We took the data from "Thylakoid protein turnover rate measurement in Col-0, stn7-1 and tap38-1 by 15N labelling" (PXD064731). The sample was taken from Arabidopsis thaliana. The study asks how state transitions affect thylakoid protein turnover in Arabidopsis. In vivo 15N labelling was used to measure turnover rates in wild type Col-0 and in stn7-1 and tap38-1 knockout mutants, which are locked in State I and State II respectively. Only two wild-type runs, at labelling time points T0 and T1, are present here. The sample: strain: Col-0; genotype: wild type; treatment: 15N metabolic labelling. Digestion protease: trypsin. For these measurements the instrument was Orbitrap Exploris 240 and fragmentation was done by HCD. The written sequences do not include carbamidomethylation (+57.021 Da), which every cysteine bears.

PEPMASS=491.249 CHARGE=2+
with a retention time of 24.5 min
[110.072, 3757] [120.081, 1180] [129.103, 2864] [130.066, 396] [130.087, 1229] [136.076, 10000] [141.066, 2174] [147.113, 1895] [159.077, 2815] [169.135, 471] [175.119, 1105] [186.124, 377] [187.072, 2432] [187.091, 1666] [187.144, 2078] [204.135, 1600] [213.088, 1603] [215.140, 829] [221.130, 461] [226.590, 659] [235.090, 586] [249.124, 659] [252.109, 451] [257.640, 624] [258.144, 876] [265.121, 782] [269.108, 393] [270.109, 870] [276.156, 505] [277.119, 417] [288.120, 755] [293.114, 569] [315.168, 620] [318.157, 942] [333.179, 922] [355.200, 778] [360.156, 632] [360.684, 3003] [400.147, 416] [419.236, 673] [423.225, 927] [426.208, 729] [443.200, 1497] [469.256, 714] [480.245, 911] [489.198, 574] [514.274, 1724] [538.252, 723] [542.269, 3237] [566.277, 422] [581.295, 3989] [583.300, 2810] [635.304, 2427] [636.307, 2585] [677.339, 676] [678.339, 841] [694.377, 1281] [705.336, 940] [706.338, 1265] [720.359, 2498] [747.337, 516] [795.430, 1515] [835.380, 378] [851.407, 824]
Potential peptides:
  GETITFEGK - high
Molecular formula: C43H68N10O16
Theoretical neutral mass: 980.4815 Da
Backbone bonds with an ion: 7 of 8
Observed mass: 980.483 Da
Residues the ladder does not order: G1-E2
Fragment annotation:
120.081: immonium F
129.103: y1-18
130.087: y1-17
147.113: y1
159.077: a2
186.124: y2-18
187.072: b2
204.135: y2
270.109: b3-18
288.120: b3
315.168: y3-18
333.179: y3
480.245: y4
581.295: y5
694.377: y6
795.430: y7
835.380: b8
Probable second peptide in the scan: NRDGVYEPDFEK [z=3] - y2 276.156, y3 423.225, b4 443.200, y4 538.252, b5 542.269, y5 635.304, b6 705.336